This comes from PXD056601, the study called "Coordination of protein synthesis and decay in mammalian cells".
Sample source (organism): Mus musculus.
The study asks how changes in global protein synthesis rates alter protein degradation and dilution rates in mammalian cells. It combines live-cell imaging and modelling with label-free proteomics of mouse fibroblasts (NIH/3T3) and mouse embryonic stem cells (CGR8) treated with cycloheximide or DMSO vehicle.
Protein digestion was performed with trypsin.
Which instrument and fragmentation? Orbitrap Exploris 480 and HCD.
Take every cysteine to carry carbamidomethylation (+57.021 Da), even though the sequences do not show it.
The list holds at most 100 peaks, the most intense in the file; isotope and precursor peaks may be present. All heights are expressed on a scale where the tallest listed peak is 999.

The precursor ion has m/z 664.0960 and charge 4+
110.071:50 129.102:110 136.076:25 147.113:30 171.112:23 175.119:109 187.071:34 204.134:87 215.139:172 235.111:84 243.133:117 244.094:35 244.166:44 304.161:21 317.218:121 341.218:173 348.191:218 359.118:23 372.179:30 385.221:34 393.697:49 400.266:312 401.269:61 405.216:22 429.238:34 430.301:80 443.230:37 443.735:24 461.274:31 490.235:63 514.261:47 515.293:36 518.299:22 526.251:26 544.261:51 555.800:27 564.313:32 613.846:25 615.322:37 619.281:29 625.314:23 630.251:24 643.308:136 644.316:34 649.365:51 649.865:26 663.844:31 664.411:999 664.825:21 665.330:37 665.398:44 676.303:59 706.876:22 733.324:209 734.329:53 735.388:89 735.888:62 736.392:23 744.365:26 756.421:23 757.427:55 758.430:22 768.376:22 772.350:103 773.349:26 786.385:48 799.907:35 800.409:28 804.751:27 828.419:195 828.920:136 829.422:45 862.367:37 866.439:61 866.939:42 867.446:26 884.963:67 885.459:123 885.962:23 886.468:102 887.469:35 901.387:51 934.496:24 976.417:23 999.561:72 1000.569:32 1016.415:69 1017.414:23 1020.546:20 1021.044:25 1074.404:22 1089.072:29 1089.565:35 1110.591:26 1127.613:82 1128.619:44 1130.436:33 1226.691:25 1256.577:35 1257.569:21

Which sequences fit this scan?
#1 IEPHHTAVLGEGDAVQLENKDPKR | 99%

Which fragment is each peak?
- 110.071: immonium H
- 171.112: int. AV
- 175.119: y1
- 187.071: int. GE
- 215.139: a2
- 243.133: b2
- 244.094: int. EN
- 341.218: int. VQL
- 359.118: int. GEGD
- 372.179: int. PHH
- 393.697: b7++
- 400.266: y3
- 401.269: y3 13C
- 443.230: b8++
- 443.735: b8++ 13C
- 515.293: y4
- 544.261: int. PHHTA
- 555.800: y9-NH3++
- 564.313: y9++
- 613.846: y10++
- 649.365: y11++
- 649.865: y11++ 13C
- 706.876: y12++
- 735.388: y13++
- 735.888: y13++ 13C
- 736.392: y13++ 13C2
- 757.427: y6
- 758.430: y6 13C
- 768.376: b7-H2O
- 786.385: b7
- 799.907: y14++
- 800.409: y14++ 13C
- 828.419: y15++
- 828.920: y15++ 13C
- 829.422: y15++ 13C2
- 884.963: y16++
- 885.459: b8
- 886.468: b8 13C
- 887.469: b8 13C2
- 934.496: y17++
- 999.561: y8
- 1000.569: y8 13C
- 1020.546: y19++
- 1021.044: y19++ 13C
- 1089.072: y20++
- 1089.565: y20++ 13C
- 1110.591: y9-NH3
- 1127.613: y9
- 1128.619: y9 13C
- 1226.691: y10
Another precursor seems to contribute: RLDEEEEDNEGGEWER, 3+, precursor 664.61. Ions: y2 304.161, b3 385.221, b4 514.261, y4 619.281, b5 643.308, y5 676.303, y6 733.324, b6 772.350, y7 862.367, b7 901.387, y8 976.417, b8 1016.415